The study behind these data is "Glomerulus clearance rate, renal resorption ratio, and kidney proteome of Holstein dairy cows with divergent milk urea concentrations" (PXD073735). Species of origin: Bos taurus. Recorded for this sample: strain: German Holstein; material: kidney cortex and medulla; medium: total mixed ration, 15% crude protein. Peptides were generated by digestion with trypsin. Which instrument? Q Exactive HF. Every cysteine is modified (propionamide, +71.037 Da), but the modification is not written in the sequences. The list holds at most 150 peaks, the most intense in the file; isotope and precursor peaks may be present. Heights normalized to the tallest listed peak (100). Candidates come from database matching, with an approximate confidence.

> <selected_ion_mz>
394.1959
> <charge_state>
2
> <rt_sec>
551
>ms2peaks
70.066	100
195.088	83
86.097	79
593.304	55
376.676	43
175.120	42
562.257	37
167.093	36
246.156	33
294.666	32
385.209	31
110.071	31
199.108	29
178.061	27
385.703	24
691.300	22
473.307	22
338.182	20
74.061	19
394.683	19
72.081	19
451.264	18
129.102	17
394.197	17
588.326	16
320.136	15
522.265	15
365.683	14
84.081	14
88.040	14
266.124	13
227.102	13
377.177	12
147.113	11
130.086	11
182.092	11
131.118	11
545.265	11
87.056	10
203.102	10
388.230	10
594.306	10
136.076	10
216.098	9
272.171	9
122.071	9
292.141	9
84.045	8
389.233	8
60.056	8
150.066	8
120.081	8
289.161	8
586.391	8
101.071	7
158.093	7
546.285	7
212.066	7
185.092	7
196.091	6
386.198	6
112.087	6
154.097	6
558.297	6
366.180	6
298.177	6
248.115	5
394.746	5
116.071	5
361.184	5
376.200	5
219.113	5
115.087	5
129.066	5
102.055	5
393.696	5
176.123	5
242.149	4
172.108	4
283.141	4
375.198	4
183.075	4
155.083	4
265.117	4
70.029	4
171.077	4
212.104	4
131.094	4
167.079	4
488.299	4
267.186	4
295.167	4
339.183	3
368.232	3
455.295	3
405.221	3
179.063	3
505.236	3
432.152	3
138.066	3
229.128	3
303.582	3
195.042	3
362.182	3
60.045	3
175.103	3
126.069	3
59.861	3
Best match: GHAFEAR (99%)
Formula: C34H50N12O10 | Calculated monoisotopic mass: 786.3773 Da | Precursor mass error: -0.0 ppm | Matched intensity: 29% | Cleavages seen: 6 of 6 | Stretches of unproven order: none
Labelled peaks:
  175.120 y1
  246.156 y2
  375.198 y3
  522.265 y4
  593.304 y5
  365.683 y6++
  195.088 b2
  266.124 b3
  158.093 y1-NH3
  229.128 y2-NH3
  505.236 y4-NH3
  248.115 b3-H2O
  167.093 a2
  394.197 precursor++
  84.045 immonium E-H2O
  102.055 immonium E
  110.071 immonium H
  112.087 immonium R-NH3
  120.081 immonium F
  176.123 y1 iso1
  196.091 b2 iso1
  594.306 y5 iso1